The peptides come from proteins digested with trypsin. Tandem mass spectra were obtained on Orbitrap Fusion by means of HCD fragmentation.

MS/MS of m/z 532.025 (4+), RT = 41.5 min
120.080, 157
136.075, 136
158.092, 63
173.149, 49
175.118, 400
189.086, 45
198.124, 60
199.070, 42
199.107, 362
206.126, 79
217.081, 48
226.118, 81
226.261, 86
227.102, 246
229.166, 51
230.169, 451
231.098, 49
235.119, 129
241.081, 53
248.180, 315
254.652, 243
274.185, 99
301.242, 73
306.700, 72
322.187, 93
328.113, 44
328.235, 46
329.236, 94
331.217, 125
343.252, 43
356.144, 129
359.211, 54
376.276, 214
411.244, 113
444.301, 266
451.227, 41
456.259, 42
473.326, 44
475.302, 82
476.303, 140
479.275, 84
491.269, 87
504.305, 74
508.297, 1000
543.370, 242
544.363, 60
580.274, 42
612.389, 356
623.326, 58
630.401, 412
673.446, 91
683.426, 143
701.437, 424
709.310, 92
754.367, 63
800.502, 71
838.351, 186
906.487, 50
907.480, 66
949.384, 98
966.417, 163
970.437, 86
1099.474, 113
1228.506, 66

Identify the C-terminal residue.
Arginine [R].

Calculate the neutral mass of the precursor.
M = (m/z − 1.00728) × 4 = 2124.071 Da.

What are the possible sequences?
(+229.16)-TLVSAVPEESEMDPHVR 99%

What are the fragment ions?
| m/z | ion |
|---|---|
| 508.297 | y4 |
| 230.169 | cleaved tag |
| 701.437 | b5 |
| 630.401 | b4 |
| 175.118 | y1 |
| 199.107 | internal-PE-CO |
| 612.389 | b4-H2O |
| 444.301 | b2 |
| 227.102 | internal-PE |
| 254.652 | y4 2+ |
| 543.370 | b3 |
| 683.426 | b5-H2O |
| 356.144 | internal-PEE |
| 235.119 | internal-PH |
| 331.217 | b1 |
| 1099.474 | y9 |
| 411.244 | y3 |
| 274.185 | y2 |
| 673.446 | a5 |
| 491.269 | y4-NH3 |
| 970.437 | y8 |
| 206.126 | y3 2+ |
| 800.502 | b6 |
| 158.092 | y1-NH3 |
| 754.367 | y6 |
| 623.326 | y5 |
| 217.081 | internal-ES |
| 189.086 | internal-ES-CO |
| 199.070 | internal-ES-H2O |